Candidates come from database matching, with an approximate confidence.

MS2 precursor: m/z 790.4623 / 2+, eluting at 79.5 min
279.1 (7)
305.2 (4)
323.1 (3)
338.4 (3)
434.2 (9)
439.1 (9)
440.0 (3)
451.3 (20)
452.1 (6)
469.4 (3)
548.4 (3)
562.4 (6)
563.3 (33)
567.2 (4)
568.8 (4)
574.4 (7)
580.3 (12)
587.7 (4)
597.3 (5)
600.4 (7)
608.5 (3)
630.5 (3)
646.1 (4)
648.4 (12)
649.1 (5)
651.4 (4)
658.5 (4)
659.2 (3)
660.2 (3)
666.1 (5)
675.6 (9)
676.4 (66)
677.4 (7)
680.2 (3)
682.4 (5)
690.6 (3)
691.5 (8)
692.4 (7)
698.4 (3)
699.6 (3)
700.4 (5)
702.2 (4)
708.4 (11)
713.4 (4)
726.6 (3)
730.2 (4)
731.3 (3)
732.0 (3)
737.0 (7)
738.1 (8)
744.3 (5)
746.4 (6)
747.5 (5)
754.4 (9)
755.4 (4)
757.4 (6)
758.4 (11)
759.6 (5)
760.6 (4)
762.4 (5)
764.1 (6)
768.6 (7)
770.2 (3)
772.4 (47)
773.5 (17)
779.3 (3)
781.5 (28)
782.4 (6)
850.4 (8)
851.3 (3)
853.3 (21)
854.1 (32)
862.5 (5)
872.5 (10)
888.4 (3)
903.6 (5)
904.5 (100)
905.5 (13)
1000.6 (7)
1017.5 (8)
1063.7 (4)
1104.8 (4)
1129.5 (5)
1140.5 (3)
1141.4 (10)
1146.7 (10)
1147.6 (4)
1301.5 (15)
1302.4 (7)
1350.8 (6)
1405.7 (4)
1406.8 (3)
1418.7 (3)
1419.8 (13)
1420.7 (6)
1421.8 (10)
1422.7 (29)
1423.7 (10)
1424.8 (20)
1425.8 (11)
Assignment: [TMTpro]-EEIPVQEK[TMTpro] [very high, 99%]
PTMs: a TMTpro tag on the N-terminus and a TMTpro tag on K8
Backbone bonds with an ion: 7 of 7
Assignments:
mz,ion
451.3,y1
580.3,y2
708.4,y3
904.5,y5
1146.7,y7
434.2,b1
563.3,b2
676.4,b3
773.5,b4
872.5,b5
562.4,y2-H2O
691.5,y3-NH3
648.4,a3
781.5,precursor-H2O(2+)
452.1,y1 iso1
677.4,b3 iso1
905.5,y5 iso1
1147.6,y7 iso1

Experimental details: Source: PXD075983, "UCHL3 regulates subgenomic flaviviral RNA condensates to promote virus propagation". The biological source of the sample is Homo sapiens. Recorded for this sample: strain: HEK293; material: streptavidin pulldown of cell lysate; extract: biotinylated proteins (BASU proximity labelling, streptavidin enrichment); mixed conditions: ZIKV sfRNA-BoxB or control RNA motif, Zika virus or mock infection. The peptides result from digestion with trypsin. Spectra were acquired by CID fragmentation; the instrument was Q Exactive HF. MS2 resolution: low (0.5 m/z tolerance).